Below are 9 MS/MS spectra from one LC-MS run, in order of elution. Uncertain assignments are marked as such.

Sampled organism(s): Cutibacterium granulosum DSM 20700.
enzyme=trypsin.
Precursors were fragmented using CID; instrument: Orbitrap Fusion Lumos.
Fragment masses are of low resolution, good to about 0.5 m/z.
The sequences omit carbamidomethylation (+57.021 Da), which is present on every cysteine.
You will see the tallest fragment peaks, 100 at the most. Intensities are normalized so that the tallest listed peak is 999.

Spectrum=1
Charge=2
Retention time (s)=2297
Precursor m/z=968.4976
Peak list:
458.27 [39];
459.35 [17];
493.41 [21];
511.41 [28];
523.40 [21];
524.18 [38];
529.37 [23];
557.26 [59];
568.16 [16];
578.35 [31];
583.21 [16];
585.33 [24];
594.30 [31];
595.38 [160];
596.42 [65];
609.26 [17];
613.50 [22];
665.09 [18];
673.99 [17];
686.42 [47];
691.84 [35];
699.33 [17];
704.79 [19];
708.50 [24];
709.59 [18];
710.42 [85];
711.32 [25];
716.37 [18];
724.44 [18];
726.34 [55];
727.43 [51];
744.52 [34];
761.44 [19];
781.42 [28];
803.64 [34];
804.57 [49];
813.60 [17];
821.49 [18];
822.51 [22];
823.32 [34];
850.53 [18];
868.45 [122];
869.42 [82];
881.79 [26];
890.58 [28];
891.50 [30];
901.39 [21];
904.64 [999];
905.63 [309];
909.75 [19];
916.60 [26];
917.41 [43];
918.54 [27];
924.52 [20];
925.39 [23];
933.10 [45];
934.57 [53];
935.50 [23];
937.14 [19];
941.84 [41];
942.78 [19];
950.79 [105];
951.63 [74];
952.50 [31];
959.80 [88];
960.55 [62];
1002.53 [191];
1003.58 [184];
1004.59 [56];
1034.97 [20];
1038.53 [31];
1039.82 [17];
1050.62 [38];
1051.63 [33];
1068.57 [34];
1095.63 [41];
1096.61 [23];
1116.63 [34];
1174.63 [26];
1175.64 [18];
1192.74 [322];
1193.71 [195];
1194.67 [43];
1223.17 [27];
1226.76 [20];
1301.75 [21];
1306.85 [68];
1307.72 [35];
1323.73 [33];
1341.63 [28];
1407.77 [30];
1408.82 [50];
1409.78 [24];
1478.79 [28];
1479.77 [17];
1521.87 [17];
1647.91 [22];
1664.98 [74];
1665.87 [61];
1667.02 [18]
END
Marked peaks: y4 (458.27) | y5 +H (595.38) | y6 +N[Deamidated] (710.42) | y8 +GT (868.45) | y10 +GI (1038.53) | y11 +G (1095.63) | y12 +P (1192.74) | y13 +N (1306.85) | y14 +T (1407.77) | b6 (529.37) | b8 +TN (744.52) | b12 (1068.57) | b14 +GT (1226.76) | b15 +N[Deamidated] (1341.63) | b16 +H (1478.79) | b18 +SV (1664.98) | y5-NH3 (578.35) | y12-H2O (1174.63) | b6-H2O (511.41) | b8-H2O (726.34) | b12-H2O (1050.62) | b15-H2O (1323.73) | b18-NH3 (1647.91) | parent-H2O^2+ (959.80) | y5 13C (596.42) | y6 13C (711.32) | y8 13C (869.42) | y11 13C (1096.61) | y12 13C (1193.71) | y13 13C (1307.72) | b16 13C (1479.77) | b18 13C (1665.87)
Assignment: GVTASLTNPGGIGTN[Deamidated]HSVPR - 99%
Chemical formula: C81H134N26O29 | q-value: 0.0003 | Measured neutral mass: 1934.981 Da

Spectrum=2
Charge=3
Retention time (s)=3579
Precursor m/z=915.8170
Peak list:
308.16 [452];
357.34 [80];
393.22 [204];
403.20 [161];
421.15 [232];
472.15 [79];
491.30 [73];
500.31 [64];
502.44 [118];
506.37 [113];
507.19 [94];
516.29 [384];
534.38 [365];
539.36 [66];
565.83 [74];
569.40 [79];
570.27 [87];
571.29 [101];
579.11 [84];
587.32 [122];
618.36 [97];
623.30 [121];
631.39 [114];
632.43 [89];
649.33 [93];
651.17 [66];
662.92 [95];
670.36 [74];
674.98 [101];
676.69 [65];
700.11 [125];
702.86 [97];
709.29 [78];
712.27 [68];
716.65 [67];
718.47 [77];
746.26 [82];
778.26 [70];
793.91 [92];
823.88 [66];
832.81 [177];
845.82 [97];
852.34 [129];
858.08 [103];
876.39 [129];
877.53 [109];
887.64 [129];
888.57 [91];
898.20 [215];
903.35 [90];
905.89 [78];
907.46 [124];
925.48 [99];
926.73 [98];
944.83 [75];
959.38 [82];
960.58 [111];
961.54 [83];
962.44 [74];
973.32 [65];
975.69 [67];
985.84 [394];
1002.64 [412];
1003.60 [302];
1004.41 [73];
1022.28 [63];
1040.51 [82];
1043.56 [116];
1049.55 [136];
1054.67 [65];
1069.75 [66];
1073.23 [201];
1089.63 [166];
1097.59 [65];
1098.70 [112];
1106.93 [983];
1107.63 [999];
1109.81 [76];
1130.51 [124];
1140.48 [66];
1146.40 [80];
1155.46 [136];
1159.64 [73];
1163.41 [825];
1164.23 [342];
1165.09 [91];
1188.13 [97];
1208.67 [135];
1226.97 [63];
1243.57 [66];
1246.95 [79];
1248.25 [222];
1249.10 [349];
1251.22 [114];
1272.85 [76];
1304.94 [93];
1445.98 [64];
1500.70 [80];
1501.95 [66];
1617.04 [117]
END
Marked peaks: y5 (618.36) | y9 (1002.64) | y10 +K (1130.51) | y10^2+ (565.83) | y18^2+ (1049.55) | y18^3+ (700.11) | y19^2+ +D (1106.93) | y20^2+ +L (1163.41) | y22^2+ +GL (1248.25) | y22^3+ (832.81) | b3 +SYG (308.16) | b4 +L (421.15) | b5 +L (534.38) | b6 +D (649.33) | b10 (1155.46) | b22^2+ (1243.57) | y19-H2O^2+ (1097.59) | b5-H2O (516.29) | b6-H2O (631.39) | a4 (393.22) | a5 (506.37) | b4-H2O or y7^2+ (403.20) | y9 13C (1003.60)
Assignment: SYGLLDQNTYTFLVKPTAN[Deamidated]KTEIK - 90%
Chemical formula: C125H197N29O40 | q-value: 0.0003 | Measured neutral mass: 2744.429 Da

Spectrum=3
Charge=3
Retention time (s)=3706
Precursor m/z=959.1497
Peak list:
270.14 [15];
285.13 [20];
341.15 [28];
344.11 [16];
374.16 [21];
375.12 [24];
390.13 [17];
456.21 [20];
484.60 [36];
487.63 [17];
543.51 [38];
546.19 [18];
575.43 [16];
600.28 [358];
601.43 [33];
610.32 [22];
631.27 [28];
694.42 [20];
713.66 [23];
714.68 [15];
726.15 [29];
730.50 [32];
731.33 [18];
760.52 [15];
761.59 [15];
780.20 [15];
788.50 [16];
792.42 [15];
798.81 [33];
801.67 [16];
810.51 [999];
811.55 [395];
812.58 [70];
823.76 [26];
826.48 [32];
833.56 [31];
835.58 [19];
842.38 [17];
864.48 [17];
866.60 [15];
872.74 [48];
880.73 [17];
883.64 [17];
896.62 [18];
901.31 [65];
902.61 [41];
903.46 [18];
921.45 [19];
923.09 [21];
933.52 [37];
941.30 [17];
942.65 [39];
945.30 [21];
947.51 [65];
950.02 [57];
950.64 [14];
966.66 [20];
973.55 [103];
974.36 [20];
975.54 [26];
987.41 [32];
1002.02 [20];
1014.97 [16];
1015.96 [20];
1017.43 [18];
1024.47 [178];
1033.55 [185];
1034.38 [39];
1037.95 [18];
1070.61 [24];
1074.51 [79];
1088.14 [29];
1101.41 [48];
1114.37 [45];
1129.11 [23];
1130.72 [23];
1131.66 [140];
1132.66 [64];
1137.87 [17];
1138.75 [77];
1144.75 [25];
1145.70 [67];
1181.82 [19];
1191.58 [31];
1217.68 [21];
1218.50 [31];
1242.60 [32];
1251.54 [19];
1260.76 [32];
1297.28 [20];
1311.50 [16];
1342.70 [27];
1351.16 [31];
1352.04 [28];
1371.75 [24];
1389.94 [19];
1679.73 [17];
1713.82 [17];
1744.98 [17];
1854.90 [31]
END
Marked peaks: y3 +AQR (374.16) | y5 +PE (600.28) | y7 +PL (810.51) | y8 +Y (973.55) | y9 +T (1074.51) | y10 +G (1131.66) | y11 +E (1260.76) | b6 (730.50) | b8 +AT (902.61) | b10 +QN[Deamidated] (1145.70) | b18^2+ (1033.55) | b20^2+ +PL (1138.75) | b18-H2O^2+ (1024.47) | y5 13C (601.43) | b6 13C (731.33) | y7 13C (811.55) | b8 13C (903.46) | y8 13C (974.36) | y10 13C (1132.66)
Assignment: RPFMVVATQN[Deamidated]PIEMEGTYPLPEAQR - 55%; or RPFMVVATQ[Deamidated]NPIEMEGTYPLPEAQR - 40%
Measured neutral mass: 2874.427 Da

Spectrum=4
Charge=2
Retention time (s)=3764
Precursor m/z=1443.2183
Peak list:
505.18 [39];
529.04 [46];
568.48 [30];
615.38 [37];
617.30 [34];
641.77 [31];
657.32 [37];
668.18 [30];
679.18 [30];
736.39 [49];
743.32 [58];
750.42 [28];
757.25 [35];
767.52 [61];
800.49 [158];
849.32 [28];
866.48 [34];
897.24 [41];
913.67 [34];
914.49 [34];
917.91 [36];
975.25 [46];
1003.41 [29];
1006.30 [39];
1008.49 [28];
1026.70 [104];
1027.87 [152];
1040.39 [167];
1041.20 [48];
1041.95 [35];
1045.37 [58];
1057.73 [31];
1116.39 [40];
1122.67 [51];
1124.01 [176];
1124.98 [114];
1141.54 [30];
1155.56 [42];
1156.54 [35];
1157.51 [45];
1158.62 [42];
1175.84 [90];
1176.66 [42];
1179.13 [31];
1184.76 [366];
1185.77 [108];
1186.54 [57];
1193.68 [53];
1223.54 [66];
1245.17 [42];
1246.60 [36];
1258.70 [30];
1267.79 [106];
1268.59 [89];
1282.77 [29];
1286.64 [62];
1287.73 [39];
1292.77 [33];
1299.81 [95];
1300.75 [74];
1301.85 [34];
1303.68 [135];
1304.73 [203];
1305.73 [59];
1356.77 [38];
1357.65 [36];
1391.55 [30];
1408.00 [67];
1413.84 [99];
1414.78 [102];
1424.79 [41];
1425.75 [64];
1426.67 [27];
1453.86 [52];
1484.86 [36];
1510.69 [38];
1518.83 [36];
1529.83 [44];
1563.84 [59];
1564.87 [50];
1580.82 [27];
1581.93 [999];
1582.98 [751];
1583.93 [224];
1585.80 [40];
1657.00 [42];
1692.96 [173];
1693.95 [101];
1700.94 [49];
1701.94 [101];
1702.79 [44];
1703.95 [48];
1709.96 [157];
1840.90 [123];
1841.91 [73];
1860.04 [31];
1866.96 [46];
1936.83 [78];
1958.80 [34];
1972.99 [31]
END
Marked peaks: y7 (615.38) | y10 +GGA (800.49) | y11 +L (913.67) | y12 +L (1026.70) | y14 +GT (1184.76) | y15 +N[Deamidated] (1299.81) | y16 +G (1356.77) | y17 +G (1413.84) | y18 +A (1484.86) | y19 +P (1581.93) | y20 +Q (1709.96) | y21 +M (1840.90) | y23^2+ +CL (1057.73) | y26^2+ +GAN[Deamidated] (1179.13) | y28^2+ +QV (1292.77) | b11 (1176.66) | b12 +Q (1304.73) | b15 +PAG (1529.83) | b17 +GN[Deamidated] (1701.94) | b19 +GT (1860.04) | b20 +L (1972.99) | y15-NH3 (1282.77) | y19-H2O (1563.84) | y20-NH3 (1692.96) | b6-H2O (568.48) | b9-H2O (914.49) | b12-H2O (1286.64) | y14 13C (1185.77) | y15 13C (1300.75) | b12 13C (1305.73) | y16 13C (1357.65) | y17 13C (1414.78) | y19 13C (1582.98) | y20-NH3 13C (1693.95) | b17 13C (1702.79)
Assignment: LSTQVGAN[Deamidated]CLMQPAGGN[Deamidated]GTLLGGASGVAPGK - 90%
Chemical formula: C120H201N35O43S2 | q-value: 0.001 | Measured neutral mass: 2884.422 Da

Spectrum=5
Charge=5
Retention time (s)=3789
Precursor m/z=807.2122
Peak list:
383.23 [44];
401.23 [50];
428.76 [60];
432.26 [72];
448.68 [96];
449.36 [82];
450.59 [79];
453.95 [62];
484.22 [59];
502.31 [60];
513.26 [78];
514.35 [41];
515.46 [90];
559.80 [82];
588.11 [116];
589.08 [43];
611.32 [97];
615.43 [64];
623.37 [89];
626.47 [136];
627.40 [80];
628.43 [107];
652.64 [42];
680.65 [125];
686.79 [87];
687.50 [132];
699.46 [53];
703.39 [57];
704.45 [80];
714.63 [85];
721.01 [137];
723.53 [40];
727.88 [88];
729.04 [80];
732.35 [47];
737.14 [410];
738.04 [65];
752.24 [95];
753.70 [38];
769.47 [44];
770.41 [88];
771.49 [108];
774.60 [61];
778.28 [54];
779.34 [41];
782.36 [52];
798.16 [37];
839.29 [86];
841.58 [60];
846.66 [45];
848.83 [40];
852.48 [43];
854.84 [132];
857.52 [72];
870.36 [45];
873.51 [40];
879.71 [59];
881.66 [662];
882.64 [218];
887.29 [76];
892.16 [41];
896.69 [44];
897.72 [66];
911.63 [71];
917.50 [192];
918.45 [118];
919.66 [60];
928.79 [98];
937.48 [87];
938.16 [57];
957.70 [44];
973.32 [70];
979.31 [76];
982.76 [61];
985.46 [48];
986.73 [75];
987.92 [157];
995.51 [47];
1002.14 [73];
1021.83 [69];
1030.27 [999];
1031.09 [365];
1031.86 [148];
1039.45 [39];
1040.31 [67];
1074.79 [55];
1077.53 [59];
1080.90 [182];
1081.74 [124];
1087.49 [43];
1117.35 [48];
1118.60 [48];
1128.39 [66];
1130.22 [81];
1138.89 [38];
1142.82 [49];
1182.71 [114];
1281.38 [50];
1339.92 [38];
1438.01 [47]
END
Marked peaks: y14^2+ (881.66) | y17^2+ +PTV (1030.27) | y18^2+ +T (1080.90) | y18^3+ (721.01) | y19^2+ +V (1130.22) | b4 (513.26) | b5 +N[Deamidated] (628.43) | b6 +A (699.46) | b7 +A (770.41) | b8 +F (917.50) | b11^2+ +LSQ (623.37) | b13^2+ +NI (737.14) | b18^2+ (987.92) | b5-NH3 (611.32) | b12^2+ or y5 (680.65) | b8 13C (918.45)
Assignment: IRQDN[Deamidated]AAFLSQNITEAVTPTVPEGYVHVYHQYTIR - 50%; or IRQ[Deamidated]DNAAFLSQNITEAVTPTVPEGYVHVYHQYTIR - 30%
Measured neutral mass: 4031.025 Da

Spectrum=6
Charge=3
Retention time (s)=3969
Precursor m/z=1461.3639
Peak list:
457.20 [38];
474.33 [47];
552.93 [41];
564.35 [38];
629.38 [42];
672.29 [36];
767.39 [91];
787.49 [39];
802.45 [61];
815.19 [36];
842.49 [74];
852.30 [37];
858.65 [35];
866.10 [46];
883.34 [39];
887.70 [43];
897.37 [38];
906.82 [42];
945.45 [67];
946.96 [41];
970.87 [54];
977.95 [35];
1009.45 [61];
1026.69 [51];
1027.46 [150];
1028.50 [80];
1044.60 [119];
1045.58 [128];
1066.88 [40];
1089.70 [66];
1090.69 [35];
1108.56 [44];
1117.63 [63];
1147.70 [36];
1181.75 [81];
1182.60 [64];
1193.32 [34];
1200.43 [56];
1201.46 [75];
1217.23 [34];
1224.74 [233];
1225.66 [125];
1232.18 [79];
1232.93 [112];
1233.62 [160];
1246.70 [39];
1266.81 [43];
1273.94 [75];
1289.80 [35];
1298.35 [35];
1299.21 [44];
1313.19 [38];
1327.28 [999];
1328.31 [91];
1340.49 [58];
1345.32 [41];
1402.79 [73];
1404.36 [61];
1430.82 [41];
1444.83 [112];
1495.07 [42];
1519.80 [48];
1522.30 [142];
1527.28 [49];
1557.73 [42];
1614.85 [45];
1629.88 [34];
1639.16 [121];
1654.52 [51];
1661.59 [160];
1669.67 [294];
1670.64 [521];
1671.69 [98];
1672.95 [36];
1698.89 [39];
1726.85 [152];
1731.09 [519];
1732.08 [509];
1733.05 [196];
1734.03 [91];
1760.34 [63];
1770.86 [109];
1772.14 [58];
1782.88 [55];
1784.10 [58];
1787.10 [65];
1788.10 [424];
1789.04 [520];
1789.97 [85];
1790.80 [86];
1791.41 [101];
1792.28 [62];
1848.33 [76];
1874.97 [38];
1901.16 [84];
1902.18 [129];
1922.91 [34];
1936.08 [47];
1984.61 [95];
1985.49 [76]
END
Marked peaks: y9 (1045.58) | y20^2+ (1147.70) | y22^2+ +PG (1224.74) | y23^2+ +M[Oxidation] (1298.35) | b8 (802.45) | b10 +EL (1044.60) | b15 (1557.73) | b17 +MV (1788.10) | y5-H2O (629.38) | b16-H2O (1670.64) | b17-NH3 (1770.86) | b10-NH3 or y9-H2O (1027.46) | b31^2+ or y30^2+ (1669.67) | b16-H2O 13C (1671.69) | b17 13C (1789.04)
Assignment: TTDVTGNIELPEGTEMVM[Oxidation]PGDNTTMSVHLIHPVAMEEQ[Deamidated]LK - 55%
Measured neutral mass: 4381.070 Da

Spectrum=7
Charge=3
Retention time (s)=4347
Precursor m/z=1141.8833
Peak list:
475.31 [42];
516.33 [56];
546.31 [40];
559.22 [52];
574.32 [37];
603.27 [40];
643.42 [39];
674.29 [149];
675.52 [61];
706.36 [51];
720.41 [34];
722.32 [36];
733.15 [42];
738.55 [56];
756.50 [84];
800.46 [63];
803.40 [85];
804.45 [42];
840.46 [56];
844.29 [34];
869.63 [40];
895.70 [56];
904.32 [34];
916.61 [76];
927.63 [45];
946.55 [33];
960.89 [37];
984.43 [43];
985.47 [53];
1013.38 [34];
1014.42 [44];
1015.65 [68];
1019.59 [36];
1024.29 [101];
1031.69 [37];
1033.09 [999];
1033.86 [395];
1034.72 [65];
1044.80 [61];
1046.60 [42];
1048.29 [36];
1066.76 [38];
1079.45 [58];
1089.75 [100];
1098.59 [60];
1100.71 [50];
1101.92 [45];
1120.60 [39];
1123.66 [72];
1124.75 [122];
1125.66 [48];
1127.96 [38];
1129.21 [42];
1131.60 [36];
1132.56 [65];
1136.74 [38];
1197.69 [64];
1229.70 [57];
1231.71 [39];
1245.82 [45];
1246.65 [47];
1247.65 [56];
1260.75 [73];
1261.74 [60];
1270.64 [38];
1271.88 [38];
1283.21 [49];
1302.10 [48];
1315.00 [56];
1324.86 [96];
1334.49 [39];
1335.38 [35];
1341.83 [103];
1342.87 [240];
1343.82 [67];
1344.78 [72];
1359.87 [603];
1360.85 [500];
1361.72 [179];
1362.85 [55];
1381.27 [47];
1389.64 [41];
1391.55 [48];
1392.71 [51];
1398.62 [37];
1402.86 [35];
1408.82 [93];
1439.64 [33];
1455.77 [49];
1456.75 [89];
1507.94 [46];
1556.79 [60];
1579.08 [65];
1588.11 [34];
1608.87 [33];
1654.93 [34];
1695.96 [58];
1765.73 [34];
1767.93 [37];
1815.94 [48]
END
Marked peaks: y5 (475.31) | y6 +Q (603.27) | y7 +A (674.29) | y8 +E (803.40) | y11 +SQ[Deamidated]L (1132.56) | y13 +ME (1392.71) | y17^2+ (927.63) | y19^2+ +GG (984.43) | y20^2+ +P (1033.09) | y21^2+ +I (1089.75) | b6 (643.42) | b7 +I (756.50) | b9 +FQ (1031.69) | b11 +SQ (1246.65) | b12 +I (1359.87) | b13 +P (1456.75) | b11-NH3 (1229.70) | b12-H2O (1341.83) | b12-NH3 (1342.87) | y20-H2O^2+ or y20-NH3^2+ (1024.29) | y8 13C (804.45) | b12-NH3 13C (1343.82) | b12 13C (1360.85)
Assignment: TLVNTNIFQSQIPGGM[Oxidation]LSNMESQ[Deamidated]LEAQGAGDR - 60%; or TLVNTNIFQSQIPGGMLSNM[Oxidation]ESQ[Deamidated]LEAQGAGDR - 15%; or TLVNTNIFQSQIPGGMLSN[Deamidated]M[Oxidation]ESQLEAQGAGDR - 10%
Measured neutral mass: 3422.628 Da

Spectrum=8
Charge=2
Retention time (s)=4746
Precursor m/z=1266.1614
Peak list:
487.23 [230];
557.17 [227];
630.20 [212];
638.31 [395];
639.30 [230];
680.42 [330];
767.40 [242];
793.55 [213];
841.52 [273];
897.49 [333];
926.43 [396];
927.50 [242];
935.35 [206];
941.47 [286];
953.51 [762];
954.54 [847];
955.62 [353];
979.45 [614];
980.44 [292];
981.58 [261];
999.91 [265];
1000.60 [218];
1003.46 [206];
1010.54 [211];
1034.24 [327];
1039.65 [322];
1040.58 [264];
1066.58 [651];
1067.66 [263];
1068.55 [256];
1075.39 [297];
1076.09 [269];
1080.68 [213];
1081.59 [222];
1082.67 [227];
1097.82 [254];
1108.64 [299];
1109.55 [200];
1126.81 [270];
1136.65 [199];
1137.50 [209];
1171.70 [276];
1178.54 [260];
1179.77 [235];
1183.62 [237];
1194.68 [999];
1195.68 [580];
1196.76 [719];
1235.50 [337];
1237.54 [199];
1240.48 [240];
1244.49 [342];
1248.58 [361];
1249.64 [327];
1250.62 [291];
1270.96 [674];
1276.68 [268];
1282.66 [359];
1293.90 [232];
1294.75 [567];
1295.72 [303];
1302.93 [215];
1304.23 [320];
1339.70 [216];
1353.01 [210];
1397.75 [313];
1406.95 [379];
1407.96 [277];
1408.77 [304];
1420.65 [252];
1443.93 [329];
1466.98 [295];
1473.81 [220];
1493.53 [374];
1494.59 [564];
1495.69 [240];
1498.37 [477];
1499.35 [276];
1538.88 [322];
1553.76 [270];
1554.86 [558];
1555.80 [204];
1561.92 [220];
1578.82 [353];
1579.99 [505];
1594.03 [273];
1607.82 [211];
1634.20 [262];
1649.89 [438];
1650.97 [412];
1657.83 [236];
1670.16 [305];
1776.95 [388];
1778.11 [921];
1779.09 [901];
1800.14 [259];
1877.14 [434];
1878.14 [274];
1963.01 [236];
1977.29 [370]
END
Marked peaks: y6 (680.42) | y9 +GSE (953.51) | y10 +I (1066.58) | y11 +Q[Deamidated] (1195.68) | y12 +V (1294.75) | y16 (1649.89) | y18 +GA (1778.11) | y19 +V (1877.14) | b17 (1578.82) | y11-NH3 (1178.54) | y12-H2O (1276.68) | b9-H2O (793.55) | b17-NH3 (1561.92) | y10 13C (1067.66) | y12 13C (1295.72) | y16 13C (1650.97) | y18 13C (1779.09) | y19 13C (1878.14)
Assignment: EAANGLVVGAGNALVQ[Deamidated]IGSETDFVAK - 80%; or EAAN[Deamidated]GLVVGAGNALVQIGSETDFVAK - 5%
Measured neutral mass: 2530.308 Da

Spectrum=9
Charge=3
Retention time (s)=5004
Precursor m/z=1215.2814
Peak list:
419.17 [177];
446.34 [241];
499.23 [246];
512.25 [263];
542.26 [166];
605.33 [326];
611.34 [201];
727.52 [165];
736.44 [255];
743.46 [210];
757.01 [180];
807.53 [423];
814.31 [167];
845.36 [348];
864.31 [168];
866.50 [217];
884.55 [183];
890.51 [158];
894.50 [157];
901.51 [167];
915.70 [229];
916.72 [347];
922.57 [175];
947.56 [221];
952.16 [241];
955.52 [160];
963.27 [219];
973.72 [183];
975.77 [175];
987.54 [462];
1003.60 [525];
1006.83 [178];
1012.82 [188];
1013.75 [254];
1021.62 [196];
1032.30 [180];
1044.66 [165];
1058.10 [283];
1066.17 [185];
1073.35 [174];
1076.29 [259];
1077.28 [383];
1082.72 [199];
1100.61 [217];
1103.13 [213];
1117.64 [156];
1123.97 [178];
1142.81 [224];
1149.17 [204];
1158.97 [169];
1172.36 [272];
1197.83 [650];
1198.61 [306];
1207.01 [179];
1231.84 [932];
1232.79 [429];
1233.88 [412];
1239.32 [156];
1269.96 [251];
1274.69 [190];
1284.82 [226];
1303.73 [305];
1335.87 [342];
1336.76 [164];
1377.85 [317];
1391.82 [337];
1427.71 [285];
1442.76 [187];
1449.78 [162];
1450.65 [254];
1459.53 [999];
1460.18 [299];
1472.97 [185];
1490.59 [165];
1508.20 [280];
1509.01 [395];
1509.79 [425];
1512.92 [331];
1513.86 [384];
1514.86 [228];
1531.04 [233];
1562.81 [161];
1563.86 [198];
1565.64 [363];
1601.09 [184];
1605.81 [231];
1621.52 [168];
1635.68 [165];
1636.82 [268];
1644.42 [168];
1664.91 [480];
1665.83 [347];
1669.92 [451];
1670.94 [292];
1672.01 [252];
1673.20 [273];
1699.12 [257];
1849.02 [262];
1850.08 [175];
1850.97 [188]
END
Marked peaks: y9 (743.46) | y10 +F (890.51) | y11 +M (1021.62) | y13 +PI (1231.84) | y16 +PLA (1512.92) | y16^2+ (757.01) | y26^2+ (1284.82) | y28^2+ +DV (1391.82) | y30^2+ +AY (1509.01) | b17 (1849.02) | b18^2+ +P (973.72) | b23^2+ (1207.01) | b26^2+ +PIM (1377.85) | b29^2+ +FGG (1508.20) | y12-NH3 (1117.64) | b5-NH3 (512.25) | b8-NH3 (845.36) | b6-NH3 or y7-H2O (611.34) | y13 13C (1232.79) | y16 13C (1513.86) | b17 13C (1850.08)
Assignment: VTVNDVAYDVDVDVDKTPN[Deamidated]APLAPIMFGGGSGPALK - 45%
Measured neutral mass: 3642.822 Da